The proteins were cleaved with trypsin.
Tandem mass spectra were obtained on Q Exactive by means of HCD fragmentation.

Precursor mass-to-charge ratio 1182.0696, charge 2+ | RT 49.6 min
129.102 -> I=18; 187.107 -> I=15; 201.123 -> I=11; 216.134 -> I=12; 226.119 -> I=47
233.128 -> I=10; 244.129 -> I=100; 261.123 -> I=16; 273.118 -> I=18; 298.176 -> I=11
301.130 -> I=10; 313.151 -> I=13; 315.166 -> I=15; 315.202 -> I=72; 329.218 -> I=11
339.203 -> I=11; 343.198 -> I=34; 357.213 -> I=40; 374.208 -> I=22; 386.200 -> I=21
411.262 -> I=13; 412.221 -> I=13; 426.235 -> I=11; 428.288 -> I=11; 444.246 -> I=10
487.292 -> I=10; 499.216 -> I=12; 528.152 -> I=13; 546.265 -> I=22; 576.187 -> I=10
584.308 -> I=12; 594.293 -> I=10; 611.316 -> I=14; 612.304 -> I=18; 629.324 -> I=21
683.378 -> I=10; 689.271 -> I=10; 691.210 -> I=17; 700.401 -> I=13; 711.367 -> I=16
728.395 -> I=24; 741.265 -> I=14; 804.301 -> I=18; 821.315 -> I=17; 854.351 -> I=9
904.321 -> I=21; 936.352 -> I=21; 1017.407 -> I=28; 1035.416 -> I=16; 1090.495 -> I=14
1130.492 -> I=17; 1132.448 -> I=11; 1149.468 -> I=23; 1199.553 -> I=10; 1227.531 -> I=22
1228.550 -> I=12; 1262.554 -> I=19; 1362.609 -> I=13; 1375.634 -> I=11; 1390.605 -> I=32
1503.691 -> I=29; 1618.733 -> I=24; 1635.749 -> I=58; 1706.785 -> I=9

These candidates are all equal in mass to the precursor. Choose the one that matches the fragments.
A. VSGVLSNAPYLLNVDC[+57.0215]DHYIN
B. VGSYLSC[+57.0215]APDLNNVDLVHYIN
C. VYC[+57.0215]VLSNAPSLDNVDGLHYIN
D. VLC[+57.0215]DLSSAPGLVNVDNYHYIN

The answer is A.

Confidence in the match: 99%
Explained peaks: [(187.107, "b2"), (201.123, "int(LS)"), (216.134, "a3"), (226.119, "b3-18"), (233.128, "int(PY-28)"), (244.129, "b3"), (261.123, "int(PY)"), (273.118, "int(SNA)"), (301.130, "int(HY)"), (315.166, "int(LSN)"), (315.202, "a4"), (343.198, "b4"), (357.213, "int(SGVL)"), (374.208, "int(PYL)"), (386.200, "int(LSNA)"), (487.292, "int(PYLL)"), (528.152, "int(DC[+57.0215]DH)"), (546.265, "y4"), (576.187, "int(C[+57.0215]DHY)"), (700.401, "a8"), (711.367, "b8-17"), (728.395, "b8"), (804.301, "y6-17"), (821.315, "y6"), (936.352, "y7"), (1017.407, "y8-18"), (1035.416, "y8"), (1132.448, "y9-17"), (1149.468, "y9"), (1262.554, "y10"), (1375.634, "y11"), (1618.733, "y13-17"), (1635.749, "y13"), (1706.785, "y14")]